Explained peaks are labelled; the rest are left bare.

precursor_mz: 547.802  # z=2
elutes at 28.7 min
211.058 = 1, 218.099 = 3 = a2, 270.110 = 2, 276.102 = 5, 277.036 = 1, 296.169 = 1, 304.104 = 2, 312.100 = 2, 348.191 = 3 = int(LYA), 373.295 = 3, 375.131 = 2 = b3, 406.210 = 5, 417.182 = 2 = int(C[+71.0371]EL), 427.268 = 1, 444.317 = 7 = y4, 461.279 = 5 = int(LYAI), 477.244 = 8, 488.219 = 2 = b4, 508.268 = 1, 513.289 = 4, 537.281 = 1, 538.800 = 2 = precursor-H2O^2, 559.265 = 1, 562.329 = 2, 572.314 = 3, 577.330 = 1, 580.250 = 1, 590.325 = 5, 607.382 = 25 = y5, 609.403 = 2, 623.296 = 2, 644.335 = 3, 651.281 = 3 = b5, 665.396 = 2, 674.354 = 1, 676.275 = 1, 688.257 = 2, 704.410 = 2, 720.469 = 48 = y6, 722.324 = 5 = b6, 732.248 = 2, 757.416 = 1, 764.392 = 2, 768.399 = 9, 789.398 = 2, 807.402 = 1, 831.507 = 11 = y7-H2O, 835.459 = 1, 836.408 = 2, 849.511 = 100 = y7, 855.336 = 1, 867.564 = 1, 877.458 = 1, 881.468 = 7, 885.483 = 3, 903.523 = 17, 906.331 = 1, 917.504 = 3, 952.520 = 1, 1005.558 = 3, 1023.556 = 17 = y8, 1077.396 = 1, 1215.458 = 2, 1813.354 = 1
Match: AC[+71.0371]ELYAIIK
Posterior probability: 0.75
Other possibilities: none found

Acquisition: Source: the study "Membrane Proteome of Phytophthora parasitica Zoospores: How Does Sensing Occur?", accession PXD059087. Sample: Phytophthora nicotianae. The sample: material: zoospore flagella membrane fraction; time: zoospore stage; medium: V8 liquid medium, then 2% water agar for 7 days, zoospores released in water; extract: membrane-enriched (Mem-PER), SDS-PAGE gel band in-gel tryptic digest. The protease used was trypsin. Spectra from timsTOF Pro.